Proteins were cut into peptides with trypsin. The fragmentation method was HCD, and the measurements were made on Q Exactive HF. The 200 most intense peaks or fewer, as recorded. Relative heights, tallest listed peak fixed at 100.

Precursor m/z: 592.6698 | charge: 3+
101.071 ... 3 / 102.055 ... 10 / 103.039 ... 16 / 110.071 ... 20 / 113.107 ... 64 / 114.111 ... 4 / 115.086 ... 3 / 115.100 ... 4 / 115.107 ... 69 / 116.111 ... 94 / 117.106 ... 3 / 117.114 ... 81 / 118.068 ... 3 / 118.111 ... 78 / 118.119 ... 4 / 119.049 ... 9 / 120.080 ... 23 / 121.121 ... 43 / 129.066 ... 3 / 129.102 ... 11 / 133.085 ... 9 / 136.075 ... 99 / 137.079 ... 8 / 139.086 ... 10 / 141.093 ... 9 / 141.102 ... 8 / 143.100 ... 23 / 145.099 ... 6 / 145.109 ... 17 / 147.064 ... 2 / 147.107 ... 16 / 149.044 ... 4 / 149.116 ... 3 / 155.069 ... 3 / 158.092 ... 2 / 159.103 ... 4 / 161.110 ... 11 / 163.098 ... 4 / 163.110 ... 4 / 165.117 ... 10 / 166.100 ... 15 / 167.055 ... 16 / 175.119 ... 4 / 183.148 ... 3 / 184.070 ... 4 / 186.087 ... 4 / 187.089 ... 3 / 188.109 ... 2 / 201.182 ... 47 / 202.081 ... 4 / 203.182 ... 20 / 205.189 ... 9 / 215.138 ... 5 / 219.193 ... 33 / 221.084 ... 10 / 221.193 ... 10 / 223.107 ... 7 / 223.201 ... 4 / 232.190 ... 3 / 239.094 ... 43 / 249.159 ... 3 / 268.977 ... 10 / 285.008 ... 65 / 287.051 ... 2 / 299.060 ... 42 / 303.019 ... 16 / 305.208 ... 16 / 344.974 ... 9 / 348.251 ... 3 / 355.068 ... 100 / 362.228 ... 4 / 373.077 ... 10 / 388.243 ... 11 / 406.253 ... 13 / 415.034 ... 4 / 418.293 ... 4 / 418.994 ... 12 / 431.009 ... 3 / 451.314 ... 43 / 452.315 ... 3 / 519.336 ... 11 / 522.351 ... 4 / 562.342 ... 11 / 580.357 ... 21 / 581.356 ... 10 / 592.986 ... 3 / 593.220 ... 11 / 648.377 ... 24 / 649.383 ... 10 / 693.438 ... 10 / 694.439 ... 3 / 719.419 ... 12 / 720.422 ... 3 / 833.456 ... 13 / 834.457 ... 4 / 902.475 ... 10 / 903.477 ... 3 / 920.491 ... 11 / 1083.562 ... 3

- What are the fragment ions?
  451.314 -> y1 | 580.357 -> y2 | 693.438 -> y3 | 406.253 -> b1 | 519.336 -> b2 | 648.377 -> b3 | 719.419 -> b4 | 833.456 -> b5 | 920.491 -> b6 | 1083.562 -> b7 | 562.342 -> y2-H2O | 902.475 -> b6-H2O | 102.055 -> E immonium | 136.075 -> Y immonium | 305.208 -> whole tag | 113.107 -> reporter | 114.111 -> reporter | 115.107 -> reporter | 116.111 -> reporter | 117.106 -> reporter | 117.114 -> reporter | 118.111 -> reporter | 118.119 -> reporter | 121.121 -> reporter | 137.079 -> Y immonium isotope | 452.315 -> y1 isotope | 581.356 -> y2 isotope | 649.383 -> b3 isotope | 694.439 -> y3 isotope | 720.422 -> b4 isotope | 834.457 -> b5 isotope | 903.477 -> b6-H2O isotope

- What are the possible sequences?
  1. [iTRAQ8plex]-TLEANSYLEK[iTRAQ8plex] (firm)

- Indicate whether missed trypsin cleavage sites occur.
  It has none.

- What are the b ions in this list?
  b1, b2, b3, b4, b5, b6 and b7.

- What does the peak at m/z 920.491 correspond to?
  The peak at m/z 920.491 comes from b6, that is, the first 6 residues (TLEANS), charge 1+.

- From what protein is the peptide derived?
  Proteasome subunit alpha type-6 (Prosalpha1, Q9XZJ4), residues 172 to 181.